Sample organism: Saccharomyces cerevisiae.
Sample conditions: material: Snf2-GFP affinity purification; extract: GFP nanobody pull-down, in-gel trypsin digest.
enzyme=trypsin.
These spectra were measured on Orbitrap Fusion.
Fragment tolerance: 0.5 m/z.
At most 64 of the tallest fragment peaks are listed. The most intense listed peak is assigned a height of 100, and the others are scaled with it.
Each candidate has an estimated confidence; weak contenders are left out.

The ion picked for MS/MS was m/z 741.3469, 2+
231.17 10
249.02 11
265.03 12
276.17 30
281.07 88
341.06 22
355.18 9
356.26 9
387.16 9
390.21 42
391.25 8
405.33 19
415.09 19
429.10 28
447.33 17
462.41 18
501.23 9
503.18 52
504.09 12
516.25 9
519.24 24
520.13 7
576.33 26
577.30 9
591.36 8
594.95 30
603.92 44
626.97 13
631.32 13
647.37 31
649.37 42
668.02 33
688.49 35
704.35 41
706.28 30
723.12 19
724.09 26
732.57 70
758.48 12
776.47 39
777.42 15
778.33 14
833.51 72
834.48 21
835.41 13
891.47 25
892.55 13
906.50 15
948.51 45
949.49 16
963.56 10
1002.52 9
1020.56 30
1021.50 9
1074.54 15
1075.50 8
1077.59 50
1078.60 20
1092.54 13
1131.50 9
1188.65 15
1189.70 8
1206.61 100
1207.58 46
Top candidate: FKEEDE[Carbamidomethyl]KESQR
Confidence: 20%
Also possible: FKEED[Carbamidomethyl]EKESQR, 15%; FKEE[Carbamidomethyl]DEKESQR, 15%; FKEEDEK[Carbamidomethyl]ESQR, 10%
These differ only in where the modification sits.
Neutral mass: 1480.679 Da
Fragment matches, assuming the first: b2 (276.17), y3 (390.21), y3 13C (391.25), b3 (405.33), b4-H2O (516.25), y4 (519.24), y4 13C (520.13), y9^2 (603.92), b5-H2O (631.32), y5 (647.37), b5 (649.37), y10^2 (668.02), precursor-H2O^2 (732.57), y6 (833.51), y6 13C (834.48), y7 (948.51), y7 13C (949.49), b7 (963.56), b8-H2O (1074.54), y8 (1077.59), y8 13C (1078.60), b8 (1092.54), y9 (1206.61), y9 13C (1207.58)